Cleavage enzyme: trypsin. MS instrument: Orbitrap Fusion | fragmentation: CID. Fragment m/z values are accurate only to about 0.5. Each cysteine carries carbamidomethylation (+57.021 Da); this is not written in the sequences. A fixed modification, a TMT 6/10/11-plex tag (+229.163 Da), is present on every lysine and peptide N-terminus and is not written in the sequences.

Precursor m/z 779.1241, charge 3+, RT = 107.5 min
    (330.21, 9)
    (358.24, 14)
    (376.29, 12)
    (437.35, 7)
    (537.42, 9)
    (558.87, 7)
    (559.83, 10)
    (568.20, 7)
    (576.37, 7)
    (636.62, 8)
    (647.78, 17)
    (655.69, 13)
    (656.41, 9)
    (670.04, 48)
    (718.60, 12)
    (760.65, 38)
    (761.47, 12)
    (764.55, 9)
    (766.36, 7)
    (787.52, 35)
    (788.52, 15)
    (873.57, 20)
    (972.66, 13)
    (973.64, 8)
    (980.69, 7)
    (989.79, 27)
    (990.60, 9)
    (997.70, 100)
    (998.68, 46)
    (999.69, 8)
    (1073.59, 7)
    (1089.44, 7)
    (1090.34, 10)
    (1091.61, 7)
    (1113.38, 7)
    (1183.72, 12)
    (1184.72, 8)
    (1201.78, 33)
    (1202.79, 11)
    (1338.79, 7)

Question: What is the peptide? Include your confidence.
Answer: QPSAFIVTQHPLPNTVK - 99%

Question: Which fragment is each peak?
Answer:
376.29: y1
576.37: y3
787.52: y5
997.70: y7
568.20: y8++
989.79: y16++
358.24: b1
760.65: b5
873.57: b6
972.66: b7
1073.59: b8
537.42: b8++
1201.78: b9
1338.79: b10
670.04: b10++
718.60: b11++
558.87: y8-H2O++
1183.72: b9-H2O
330.21: a1
761.47: b5 isotope
973.64: b7 isotope
998.68: y7 isotope
1202.79: b9 isotope

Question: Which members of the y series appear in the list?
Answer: y1, y3, y5, y7, y8 and y16.